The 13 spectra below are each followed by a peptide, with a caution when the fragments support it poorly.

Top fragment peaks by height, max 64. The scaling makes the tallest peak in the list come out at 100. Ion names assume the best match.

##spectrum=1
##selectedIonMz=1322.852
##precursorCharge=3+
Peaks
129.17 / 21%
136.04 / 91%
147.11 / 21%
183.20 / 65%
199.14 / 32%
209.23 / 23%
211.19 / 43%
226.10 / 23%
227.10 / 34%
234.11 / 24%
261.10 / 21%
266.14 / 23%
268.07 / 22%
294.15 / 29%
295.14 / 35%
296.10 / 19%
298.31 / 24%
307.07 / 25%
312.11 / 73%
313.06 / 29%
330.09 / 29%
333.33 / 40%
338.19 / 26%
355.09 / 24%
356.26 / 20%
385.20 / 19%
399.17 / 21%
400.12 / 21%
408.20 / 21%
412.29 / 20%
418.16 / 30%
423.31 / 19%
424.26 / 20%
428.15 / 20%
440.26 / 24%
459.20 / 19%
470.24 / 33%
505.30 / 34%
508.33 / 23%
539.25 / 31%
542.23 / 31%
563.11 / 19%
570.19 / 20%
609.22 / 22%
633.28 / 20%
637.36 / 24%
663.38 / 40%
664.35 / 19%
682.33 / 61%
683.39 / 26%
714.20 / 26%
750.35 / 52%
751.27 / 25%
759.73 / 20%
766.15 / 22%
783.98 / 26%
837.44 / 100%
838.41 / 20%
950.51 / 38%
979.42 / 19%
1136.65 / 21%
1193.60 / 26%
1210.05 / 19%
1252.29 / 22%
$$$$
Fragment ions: no ion series assigned
Sequences that fit: not identified

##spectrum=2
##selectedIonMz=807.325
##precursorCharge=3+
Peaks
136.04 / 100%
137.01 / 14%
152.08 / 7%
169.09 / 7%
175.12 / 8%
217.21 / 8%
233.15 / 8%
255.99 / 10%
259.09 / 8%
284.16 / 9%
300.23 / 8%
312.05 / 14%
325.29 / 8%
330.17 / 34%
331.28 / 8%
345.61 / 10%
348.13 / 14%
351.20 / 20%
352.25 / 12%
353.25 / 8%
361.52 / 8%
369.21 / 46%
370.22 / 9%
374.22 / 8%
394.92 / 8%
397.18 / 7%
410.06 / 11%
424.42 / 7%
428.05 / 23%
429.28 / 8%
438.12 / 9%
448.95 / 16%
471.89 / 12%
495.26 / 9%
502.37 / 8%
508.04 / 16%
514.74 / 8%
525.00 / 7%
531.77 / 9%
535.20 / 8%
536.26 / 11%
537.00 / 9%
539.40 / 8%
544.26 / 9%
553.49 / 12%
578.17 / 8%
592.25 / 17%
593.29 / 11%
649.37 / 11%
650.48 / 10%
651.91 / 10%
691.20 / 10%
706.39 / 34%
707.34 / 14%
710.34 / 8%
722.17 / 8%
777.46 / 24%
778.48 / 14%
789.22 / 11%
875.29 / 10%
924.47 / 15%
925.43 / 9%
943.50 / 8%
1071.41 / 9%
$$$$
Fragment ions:
m/z 175.12: y1
m/z 369.21: y3
m/z 536.26: y4
m/z 374.22: y7++
m/z 875.29: y9
m/z 495.26: y5-H3PO4
m/z 592.25: y6-H3PO4
m/z 649.37: y7-H3PO4
m/z 325.29: y7-H3PO4++
m/z 706.39: y8-H3PO4
m/z 777.46: y9-H3PO4
m/z 924.47: y10-H3PO4
m/z 535.20: b6-H3PO4
m/z 1071.41: a10
m/z 351.20: b4-H3PO4 or y3-H2O
m/z 438.12: y4-H3PO4 or y9++
m/z 370.22: y3 isotope
m/z 707.34: y8-H3PO4 isotope
m/z 778.48: y9-H3PO4 isotope
m/z 925.43: y10-H3PO4 isotope
Sequences that fit:
- IS(ph)PAPSDSS(ph)PGELFAGGPGS(ph)PPR (confidence 0.75)
- IS(ph)PAPSDS(ph)SPGELFAGGPGS(ph)PPR (confidence 0.20)
Localization is not certain.

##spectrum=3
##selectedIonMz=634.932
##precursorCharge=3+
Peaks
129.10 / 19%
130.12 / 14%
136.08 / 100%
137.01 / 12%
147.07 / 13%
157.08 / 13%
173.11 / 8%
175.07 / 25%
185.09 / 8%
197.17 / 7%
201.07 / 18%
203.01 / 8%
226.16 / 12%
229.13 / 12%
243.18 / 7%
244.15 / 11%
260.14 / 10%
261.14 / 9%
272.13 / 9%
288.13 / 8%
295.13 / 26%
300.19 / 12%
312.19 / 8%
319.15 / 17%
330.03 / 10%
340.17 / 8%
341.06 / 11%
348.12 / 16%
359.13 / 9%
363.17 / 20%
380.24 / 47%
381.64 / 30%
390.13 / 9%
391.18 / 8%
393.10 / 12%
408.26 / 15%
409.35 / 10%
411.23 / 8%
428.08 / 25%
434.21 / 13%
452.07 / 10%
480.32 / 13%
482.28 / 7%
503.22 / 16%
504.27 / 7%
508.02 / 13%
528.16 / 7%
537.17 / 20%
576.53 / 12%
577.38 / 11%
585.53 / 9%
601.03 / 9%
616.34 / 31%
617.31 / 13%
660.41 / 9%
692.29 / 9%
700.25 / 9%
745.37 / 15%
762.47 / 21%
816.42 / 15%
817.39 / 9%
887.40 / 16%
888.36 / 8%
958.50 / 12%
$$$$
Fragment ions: no ion series assigned
Sequences that fit: unknown

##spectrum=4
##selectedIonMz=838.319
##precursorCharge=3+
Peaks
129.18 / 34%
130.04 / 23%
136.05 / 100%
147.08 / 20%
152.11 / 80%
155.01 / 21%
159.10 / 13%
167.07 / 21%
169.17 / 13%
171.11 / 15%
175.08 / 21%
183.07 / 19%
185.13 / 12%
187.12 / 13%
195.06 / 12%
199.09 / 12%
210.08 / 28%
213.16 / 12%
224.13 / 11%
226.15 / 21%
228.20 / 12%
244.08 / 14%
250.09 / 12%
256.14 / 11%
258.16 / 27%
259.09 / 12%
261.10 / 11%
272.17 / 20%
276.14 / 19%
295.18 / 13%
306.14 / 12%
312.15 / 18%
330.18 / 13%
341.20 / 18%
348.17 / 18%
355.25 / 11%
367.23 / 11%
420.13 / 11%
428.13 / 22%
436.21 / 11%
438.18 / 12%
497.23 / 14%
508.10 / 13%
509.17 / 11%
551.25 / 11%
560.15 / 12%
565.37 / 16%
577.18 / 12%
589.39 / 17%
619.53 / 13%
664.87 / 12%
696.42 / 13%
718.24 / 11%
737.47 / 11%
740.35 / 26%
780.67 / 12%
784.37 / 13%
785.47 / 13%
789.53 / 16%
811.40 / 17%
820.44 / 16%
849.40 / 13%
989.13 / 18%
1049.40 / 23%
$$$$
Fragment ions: no ion series assigned
Sequences that fit: unknown

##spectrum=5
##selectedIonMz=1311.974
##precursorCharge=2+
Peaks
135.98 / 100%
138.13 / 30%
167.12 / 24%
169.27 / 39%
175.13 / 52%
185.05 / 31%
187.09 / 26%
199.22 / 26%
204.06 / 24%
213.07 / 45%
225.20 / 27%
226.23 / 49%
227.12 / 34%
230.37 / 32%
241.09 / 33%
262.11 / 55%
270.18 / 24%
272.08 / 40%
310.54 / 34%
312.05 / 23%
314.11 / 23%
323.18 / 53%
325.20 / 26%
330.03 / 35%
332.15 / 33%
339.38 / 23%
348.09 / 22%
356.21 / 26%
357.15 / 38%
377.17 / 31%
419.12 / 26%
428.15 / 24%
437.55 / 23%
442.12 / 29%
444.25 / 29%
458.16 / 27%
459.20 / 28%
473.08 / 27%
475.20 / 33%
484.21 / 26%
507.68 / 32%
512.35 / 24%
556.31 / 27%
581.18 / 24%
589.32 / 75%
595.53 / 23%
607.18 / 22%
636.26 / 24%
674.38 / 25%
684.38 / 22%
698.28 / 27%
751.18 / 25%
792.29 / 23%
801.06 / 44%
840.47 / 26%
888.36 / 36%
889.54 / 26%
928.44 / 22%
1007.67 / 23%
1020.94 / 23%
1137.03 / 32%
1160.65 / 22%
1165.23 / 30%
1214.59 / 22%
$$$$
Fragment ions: no ion series assigned
Sequences that fit: none found

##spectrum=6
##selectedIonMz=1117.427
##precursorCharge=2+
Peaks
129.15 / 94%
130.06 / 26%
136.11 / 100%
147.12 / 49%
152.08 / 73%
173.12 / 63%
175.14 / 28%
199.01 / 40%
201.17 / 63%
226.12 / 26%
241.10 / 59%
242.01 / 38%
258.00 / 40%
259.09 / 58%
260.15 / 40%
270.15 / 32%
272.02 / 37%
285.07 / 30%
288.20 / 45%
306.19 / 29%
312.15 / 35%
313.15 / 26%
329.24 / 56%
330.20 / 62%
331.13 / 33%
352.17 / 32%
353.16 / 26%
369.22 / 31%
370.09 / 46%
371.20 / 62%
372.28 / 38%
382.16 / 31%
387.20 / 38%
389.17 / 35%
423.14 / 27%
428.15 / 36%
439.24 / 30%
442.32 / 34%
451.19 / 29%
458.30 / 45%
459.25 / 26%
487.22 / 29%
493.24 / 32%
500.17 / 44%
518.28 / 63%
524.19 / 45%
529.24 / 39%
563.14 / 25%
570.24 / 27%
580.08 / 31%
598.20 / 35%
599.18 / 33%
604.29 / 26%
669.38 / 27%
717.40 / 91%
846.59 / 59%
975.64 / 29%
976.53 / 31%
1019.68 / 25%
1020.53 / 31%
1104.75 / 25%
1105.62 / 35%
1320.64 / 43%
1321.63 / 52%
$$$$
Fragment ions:
m/z 147.12: y1
m/z 389.17: y3
m/z 518.28: y4
m/z 717.40: y6
m/z 846.59: y7
m/z 975.64: y8
m/z 1320.64: y11
m/z 201.17: b2
m/z 288.20: b3
m/z 570.24: b5
m/z 129.15: y1-H2O
m/z 270.15: b3-H2O
m/z 173.12: a2
Sequences that fit:
- AESS(ph)DSGAESEEEEAQEELK (confidence 0.45)
- AES(ph)SDSGAESEEEEAQEELK (confidence 0.25)
- AESSDS(ph)GAESEEEEAQEELK (confidence 0.20)
- AESSDSGAES(ph)EEEEAQEELK (confidence 0.05)
Localization is not certain.

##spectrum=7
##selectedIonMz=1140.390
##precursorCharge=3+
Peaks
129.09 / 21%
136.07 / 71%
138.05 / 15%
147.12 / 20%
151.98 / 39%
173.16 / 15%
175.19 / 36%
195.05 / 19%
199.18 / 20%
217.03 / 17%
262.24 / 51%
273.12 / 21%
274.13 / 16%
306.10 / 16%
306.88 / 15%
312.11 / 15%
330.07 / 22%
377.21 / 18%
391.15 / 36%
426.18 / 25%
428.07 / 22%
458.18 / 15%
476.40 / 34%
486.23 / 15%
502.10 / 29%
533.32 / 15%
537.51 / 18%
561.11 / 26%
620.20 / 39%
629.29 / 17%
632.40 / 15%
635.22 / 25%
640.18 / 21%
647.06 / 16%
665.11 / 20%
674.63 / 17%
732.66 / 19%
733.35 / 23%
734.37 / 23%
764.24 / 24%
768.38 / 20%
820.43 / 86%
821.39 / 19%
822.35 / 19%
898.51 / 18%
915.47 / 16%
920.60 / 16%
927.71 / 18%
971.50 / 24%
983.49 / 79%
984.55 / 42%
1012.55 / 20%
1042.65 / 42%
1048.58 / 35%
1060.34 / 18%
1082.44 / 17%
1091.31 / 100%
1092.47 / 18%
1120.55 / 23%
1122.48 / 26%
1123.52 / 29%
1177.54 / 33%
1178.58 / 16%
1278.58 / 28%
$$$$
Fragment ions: no ion series assigned
Sequences that fit: no reliable match

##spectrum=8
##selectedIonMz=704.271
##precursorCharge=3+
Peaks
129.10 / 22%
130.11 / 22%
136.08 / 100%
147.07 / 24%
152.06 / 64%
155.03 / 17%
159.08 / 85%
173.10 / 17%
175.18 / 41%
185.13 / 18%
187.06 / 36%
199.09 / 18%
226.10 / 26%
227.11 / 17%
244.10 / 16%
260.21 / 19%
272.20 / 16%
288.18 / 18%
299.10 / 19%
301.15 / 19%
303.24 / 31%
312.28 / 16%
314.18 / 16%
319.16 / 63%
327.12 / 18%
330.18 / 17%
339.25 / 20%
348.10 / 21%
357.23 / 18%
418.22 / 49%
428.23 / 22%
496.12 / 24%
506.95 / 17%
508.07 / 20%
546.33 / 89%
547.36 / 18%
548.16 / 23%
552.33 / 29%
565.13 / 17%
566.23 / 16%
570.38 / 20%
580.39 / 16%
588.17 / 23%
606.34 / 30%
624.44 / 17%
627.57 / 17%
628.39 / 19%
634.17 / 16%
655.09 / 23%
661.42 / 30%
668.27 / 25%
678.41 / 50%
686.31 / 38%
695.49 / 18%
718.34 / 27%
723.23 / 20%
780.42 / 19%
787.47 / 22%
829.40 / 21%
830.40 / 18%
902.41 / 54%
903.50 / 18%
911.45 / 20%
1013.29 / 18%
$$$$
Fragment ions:
m/z 175.18: y1
m/z 319.16: y3
m/z 418.22: y4
m/z 546.33: y6
m/z 661.42: y7
m/z 718.34: y8
m/z 780.42: y16++
m/z 187.06: b2
m/z 552.33: b5
m/z 301.15: y3-H2O
m/z 787.47: y9-H3PO4
m/z 902.41: y10-H3PO4
m/z 357.23: b4-H3PO4
m/z 159.08: a2
m/z 547.36: y6 isotope
m/z 903.50: y10-H3PO4 isotope
Sequences that fit:
- SVST(ph)PSEAGSQDS(ph)GDGAVGSR (confidence 0.50)
- SVS(ph)TPSEAGSQDS(ph)GDGAVGSR (confidence 0.25)
- SVSTPSEAGS(ph)QDS(ph)GDGAVGSR (confidence 0.10)
- SVSTPS(ph)EAGSQDS(ph)GDGAVGSR (confidence 0.05)
Localization is not certain.

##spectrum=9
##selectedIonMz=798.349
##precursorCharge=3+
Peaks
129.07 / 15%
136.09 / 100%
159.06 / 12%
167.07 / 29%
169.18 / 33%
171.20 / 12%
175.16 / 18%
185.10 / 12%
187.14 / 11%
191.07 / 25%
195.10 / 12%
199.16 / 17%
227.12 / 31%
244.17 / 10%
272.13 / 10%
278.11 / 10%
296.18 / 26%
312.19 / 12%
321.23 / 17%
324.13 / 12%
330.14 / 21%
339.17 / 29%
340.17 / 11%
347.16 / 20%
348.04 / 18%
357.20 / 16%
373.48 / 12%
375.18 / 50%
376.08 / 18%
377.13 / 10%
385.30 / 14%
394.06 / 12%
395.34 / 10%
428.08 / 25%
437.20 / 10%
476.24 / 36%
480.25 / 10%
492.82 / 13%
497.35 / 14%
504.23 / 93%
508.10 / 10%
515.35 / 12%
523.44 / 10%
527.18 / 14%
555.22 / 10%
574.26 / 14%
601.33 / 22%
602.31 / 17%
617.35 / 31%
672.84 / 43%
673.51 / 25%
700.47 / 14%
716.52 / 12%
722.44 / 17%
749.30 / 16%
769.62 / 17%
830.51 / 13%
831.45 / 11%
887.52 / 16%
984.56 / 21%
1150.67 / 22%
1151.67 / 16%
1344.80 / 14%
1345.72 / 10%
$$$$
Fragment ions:
m/z 175.16: y1
m/z 617.35: y6
m/z 716.52: y7
m/z 830.51: y9
m/z 887.52: y10
m/z 984.56: y11
m/z 492.82: y11++
m/z 673.51: y14++
m/z 357.20: b4
m/z 515.35: b6
m/z 476.24: b10++
m/z 1150.67: y13-H3PO4
m/z 1344.80: y15-H3PO4
m/z 339.17: b4-H2O
m/z 497.35: b6-H2O
Sequences that fit:
- ASPTGTPGTT(ph)PPPS(ph)PGGGVGGAAWR (confidence 0.45)
- ASPTGT(ph)PGTTPPPS(ph)PGGGVGGAAWR (confidence 0.25)
- ASPTGTPGT(ph)TPPPS(ph)PGGGVGGAAWR (confidence 0.20)
Localization is not certain.

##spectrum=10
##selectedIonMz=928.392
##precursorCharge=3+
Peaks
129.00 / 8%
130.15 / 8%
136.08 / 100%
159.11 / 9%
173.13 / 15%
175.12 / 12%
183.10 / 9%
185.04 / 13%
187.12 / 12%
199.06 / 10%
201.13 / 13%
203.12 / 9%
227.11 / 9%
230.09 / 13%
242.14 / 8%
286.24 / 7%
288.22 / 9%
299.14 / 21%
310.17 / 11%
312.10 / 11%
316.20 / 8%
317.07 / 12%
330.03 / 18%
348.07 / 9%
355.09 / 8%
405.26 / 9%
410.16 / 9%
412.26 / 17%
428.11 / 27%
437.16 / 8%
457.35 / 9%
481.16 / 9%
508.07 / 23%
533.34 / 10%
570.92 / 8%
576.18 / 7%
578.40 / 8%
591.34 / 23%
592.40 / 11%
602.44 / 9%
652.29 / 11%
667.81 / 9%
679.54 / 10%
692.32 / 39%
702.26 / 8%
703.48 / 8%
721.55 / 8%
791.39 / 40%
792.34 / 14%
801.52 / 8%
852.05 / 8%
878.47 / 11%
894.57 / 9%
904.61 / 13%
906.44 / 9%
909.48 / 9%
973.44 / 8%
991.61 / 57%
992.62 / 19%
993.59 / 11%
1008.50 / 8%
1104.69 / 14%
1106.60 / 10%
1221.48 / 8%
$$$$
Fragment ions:
m/z 175.12: y1
m/z 405.26: y3
m/z 203.12: y3++
m/z 591.34: y5
m/z 692.32: y6
m/z 791.39: y7
m/z 904.61: y8
m/z 991.61: y9
m/z 1104.69: y10
m/z 230.09: b2
m/z 286.24: y2-H2O
m/z 973.44: y9-H2O
m/z 299.14: b3-H3PO4
m/z 412.26: b4-H3PO4
m/z 1221.48: b11-H3PO4
m/z 592.40: y5 isotope
m/z 792.34: y7 isotope
m/z 992.62: y9 isotope
Sequences that fit:
- DNS(ph)IS(ph)PESDVDTASTISLVTGETER (confidence 0.45)
- DNSISPES(ph)DVDTAS(ph)TISLVTGETER (confidence 0.15)
- DNSISPES(ph)DVDT(ph)ASTISLVTGETER (confidence 0.10)
- DNSIS(ph)PES(ph)DVDTASTISLVTGETER (confidence 0.05)
Localization is not certain.

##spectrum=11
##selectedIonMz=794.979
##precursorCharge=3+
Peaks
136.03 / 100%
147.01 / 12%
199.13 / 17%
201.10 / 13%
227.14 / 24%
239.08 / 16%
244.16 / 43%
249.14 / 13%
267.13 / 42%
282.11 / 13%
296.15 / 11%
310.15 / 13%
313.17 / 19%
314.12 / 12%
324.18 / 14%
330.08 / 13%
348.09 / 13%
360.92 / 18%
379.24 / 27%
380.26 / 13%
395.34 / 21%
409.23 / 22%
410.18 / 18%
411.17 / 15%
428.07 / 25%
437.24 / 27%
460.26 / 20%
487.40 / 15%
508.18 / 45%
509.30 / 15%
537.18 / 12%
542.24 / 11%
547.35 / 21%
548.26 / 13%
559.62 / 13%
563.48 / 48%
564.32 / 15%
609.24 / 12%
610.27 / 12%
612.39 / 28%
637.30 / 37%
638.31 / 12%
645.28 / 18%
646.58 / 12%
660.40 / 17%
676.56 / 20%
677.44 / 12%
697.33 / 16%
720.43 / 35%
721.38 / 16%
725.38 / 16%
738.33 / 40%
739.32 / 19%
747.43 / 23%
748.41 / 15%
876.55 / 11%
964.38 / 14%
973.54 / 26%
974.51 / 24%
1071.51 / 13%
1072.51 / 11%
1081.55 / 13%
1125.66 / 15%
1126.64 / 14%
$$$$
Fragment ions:
m/z 147.01: y1
m/z 244.16: y2
m/z 411.17: y3
m/z 645.28: y5
m/z 1071.51: y9
m/z 267.13: b2
m/z 324.18: b3
m/z 437.24: b4
m/z 508.18: b5
m/z 637.30: b6
m/z 738.33: b7
m/z 964.38: b9
m/z 227.14: y2-NH3
m/z 313.17: y3-H3PO4
m/z 460.26: y4-H3PO4
m/z 547.35: y5-H3PO4
m/z 660.40: y6-H3PO4
m/z 747.43: y7-H3PO4
m/z 876.55: y8-H3PO4
m/z 973.54: y9-H3PO4
m/z 249.14: b2-H2O
m/z 720.43: b7-H2O
m/z 239.08: a2
m/z 296.15: a3
m/z 409.23: a4 or b8-H2O++
m/z 509.30: b5 isotope
m/z 638.31: b6 isotope
m/z 721.38: b7-H2O isotope
m/z 739.32: b7 isotope
Sequences that fit:
- HEGLAETPET(ph)S(ph)PESLSFS(ph)PK (confidence 0.75)
- HEGLAET(ph)PETS(ph)PESLSFS(ph)PK (confidence 0.15)
- HEGLAET(ph)PET(ph)SPESLSFS(ph)PK (confidence 0.05)
Localization is not certain.

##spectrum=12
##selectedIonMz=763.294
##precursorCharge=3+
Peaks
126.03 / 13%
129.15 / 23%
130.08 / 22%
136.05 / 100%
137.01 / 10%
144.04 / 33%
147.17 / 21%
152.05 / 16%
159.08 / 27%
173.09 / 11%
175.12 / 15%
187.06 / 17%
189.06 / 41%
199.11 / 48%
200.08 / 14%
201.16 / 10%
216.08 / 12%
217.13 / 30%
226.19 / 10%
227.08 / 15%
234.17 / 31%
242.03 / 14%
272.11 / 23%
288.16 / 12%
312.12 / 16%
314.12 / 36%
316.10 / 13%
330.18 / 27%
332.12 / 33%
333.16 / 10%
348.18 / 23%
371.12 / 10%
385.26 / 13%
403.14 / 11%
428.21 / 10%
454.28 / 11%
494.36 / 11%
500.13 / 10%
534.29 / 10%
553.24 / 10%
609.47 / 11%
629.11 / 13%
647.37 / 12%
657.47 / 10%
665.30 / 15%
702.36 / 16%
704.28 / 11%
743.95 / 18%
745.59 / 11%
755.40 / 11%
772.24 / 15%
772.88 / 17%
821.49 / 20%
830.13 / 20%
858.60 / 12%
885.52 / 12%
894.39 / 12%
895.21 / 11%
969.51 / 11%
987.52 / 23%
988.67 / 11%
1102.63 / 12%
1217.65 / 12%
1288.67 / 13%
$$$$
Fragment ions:
m/z 147.17: y1
m/z 234.17: y2
m/z 348.18: y3
m/z 534.29: y4
m/z 702.36: y6
m/z 858.60: y7
m/z 987.52: y8
m/z 494.36: y8++
m/z 1102.63: y9
m/z 1217.65: y10
m/z 609.47: y10++
m/z 1288.67: y11
m/z 821.49: y14++
m/z 217.13: b2
m/z 332.12: b3
m/z 403.14: b4
m/z 704.28: b7
m/z 129.15: y1-H2O
m/z 330.18: y3-H2O
m/z 969.51: y8-H2O
m/z 743.95: y13-H3PO4++
m/z 894.39: y16-H3PO4++
m/z 199.11: b2-H2O
m/z 314.12: b3-H2O
m/z 189.06: a2
m/z 159.08: imm. W
m/z 988.67: y8 isotope
Sequences that fit:
- DTDAEDGS(ph)EADDERPAWNSK (confidence 0.99)
Order not shown by the fragments: D1-T2, E5-D6, S8-E9, P15-A16

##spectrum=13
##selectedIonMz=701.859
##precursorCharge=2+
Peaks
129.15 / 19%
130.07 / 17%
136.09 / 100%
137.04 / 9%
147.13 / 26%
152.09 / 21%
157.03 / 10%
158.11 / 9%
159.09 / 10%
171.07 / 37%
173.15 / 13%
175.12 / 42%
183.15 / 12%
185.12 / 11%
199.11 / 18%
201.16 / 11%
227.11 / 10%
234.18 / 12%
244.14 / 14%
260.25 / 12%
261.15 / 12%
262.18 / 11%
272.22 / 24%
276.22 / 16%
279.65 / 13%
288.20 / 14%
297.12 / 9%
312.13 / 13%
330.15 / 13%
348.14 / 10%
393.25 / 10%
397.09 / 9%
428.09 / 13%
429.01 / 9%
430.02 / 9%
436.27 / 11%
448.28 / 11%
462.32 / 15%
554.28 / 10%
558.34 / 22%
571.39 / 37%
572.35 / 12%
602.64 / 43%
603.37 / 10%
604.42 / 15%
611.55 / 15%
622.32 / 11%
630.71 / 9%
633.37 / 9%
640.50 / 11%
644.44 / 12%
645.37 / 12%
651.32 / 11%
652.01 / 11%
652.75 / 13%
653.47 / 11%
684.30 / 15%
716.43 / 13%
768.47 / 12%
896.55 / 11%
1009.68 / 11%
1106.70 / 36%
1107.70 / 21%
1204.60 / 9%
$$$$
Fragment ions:
m/z 175.12: y1
m/z 288.20: y2
m/z 571.39: y5
m/z 1204.60: y10
m/z 651.32: y11++
m/z 199.11: b2
m/z 157.03: y1-H2O
m/z 768.47: y7-H3PO4
m/z 896.55: y8-H3PO4
m/z 1106.70: y10-H3PO4
m/z 171.07: a2
m/z 602.64: y11-H3PO4++ or y10++
m/z 572.35: y5 isotope
Sequences that fit:
- TPPLQQS(ph)PSVIR (confidence 0.98)
Order not shown by the fragments: P3-S7, P8-V10

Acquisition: Sample source (organism): Mus musculus. Mass spectrometer: Orbitrap Fusion Lumos. The fragment scans are low resolution (about ±0.5 m/z).